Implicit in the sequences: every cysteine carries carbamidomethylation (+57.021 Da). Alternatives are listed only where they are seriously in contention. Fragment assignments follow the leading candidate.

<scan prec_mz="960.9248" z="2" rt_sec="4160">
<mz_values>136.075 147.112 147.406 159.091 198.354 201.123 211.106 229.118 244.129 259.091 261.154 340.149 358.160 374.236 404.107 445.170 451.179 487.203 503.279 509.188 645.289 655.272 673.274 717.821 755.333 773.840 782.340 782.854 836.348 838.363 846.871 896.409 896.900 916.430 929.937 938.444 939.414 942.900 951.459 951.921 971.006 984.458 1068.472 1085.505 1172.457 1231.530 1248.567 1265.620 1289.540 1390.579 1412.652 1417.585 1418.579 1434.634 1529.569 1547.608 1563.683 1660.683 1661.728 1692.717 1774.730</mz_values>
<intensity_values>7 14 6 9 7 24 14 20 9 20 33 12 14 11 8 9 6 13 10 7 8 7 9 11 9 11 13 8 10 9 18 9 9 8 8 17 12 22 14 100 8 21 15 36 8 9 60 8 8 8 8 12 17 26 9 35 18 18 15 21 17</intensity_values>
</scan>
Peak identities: 147.112 -> y1 +K, 261.154 -> y2 +N, 374.236 -> y3 +L, 503.279 -> y4 +E, 984.458 -> y8, 1085.505 -> y9 +T, 1248.567 -> y10 +Y, 1434.634 -> y11 +W, 717.821 -> y11²⁺, 1563.683 -> y12 +E, 782.340 -> y12²⁺, 1692.717 -> y13 +E, 846.871 -> y13²⁺, 896.409 -> y14²⁺ +V, 229.118 -> b2 +EV, 358.160 -> b3 +E, 487.203 -> b4 +E, 673.274 -> b5 +W, 836.348 -> b6 +Y, 1418.579 -> b11, 1547.608 -> b12 +E, 1660.683 -> b13 +L, 1774.730 -> b14 +N, 244.129 -> y2-NH3, 1068.472 -> y9-NH3, 1231.530 -> y10-NH3, 773.840 -> y12-NH3²⁺, 838.363 -> y13-NH3²⁺, 211.106 -> b2-H2O, 340.149 -> b3-H2O, 655.272 -> b5-H2O, 201.123 -> a2, 645.289 -> a5, 1390.579 -> a11, 951.921 -> parent-H2O²⁺, 259.091 -> EE internal, 445.170 -> EEW internal, 136.075 -> Y immonium, 159.091 -> W immonium
Peptide matches:
  EVEEWYTTQTEELNK, carrying a sodium ion in place of a proton (+21.982 Da) at an undetermined site (90%)
Source protein: Keratin, type I cuticular Ha3-I (Krt33a, Q8K0Y2)
Neutral mass: 1919.835 Da

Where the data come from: Experimental condition: strain: C57BL/6J; material: feces; treatment: 20% casein protein diet. The peptides result from digestion with trypsin. Fragmentation: HCD; instrument: Q Exactive HF.